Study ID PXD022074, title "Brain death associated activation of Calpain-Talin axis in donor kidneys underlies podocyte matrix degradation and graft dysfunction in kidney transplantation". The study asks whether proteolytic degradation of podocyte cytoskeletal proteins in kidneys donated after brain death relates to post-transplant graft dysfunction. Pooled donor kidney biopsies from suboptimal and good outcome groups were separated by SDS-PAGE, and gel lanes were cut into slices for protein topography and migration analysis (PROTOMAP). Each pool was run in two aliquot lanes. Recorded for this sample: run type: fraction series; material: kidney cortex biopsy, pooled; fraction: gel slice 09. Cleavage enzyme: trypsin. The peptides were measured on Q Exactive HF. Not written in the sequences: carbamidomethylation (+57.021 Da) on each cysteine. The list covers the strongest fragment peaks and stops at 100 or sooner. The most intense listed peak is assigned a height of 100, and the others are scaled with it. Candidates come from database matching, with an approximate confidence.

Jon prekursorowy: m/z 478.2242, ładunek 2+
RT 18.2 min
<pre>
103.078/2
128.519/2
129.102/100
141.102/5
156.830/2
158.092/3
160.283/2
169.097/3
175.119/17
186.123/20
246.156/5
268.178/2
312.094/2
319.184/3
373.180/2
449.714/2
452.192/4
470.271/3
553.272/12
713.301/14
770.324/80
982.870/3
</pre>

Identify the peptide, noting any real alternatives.
GKGCYNTR
Probability correct: 99%

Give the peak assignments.
- 158.092: y1-NH3
- 169.097: b2-NH3
- 175.119: y1
- 186.123: b2
- 373.180: y3-NH3
- 449.714: y7²⁺
- 553.272: y4
- 713.301: y5
- 770.324: y6

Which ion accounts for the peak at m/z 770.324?
Identity of m/z 770.324: y6 - the last 6 residues (GCYNTR), charge 1+.

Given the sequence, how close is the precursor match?
Theory gives m/z 478.2244; the error is then -0.3 ppm.

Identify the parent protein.
ATP-dependent RNA helicase DDX1 (DDX1, Q92499), residues 635 to 642.